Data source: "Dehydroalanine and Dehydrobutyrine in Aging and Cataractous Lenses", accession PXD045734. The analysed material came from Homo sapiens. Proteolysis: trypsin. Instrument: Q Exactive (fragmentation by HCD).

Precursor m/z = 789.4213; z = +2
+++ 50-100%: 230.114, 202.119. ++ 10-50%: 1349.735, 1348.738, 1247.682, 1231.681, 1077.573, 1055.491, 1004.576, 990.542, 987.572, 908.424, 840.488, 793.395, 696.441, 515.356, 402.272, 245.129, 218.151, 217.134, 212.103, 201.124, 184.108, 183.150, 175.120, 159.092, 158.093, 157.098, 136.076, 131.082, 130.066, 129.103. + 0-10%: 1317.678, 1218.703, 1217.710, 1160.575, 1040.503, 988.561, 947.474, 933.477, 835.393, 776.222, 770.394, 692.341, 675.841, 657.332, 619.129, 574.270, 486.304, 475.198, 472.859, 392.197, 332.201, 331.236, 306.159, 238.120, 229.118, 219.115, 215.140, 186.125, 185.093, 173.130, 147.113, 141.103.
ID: [Carbamidomethyl]-TAMNVNDLFLAIAK (70%)
Neutral mass: 1576.828 Da
Explained peaks:
m/z 147.113: y1
m/z 218.151: y2
m/z 331.236: y3
m/z 402.272: y4
m/z 515.356: y5
m/z 1004.576: y9
m/z 1217.710: y11
m/z 1348.738: y12
m/z 230.114: b2
m/z 475.198: b4
m/z 574.270: b5
m/z 129.103: y1-H2O
m/z 201.124: y2-NH3
m/z 212.103: b2-H2O
m/z 131.082: a1
m/z 202.119: a2
m/z 1218.703: y11 M+1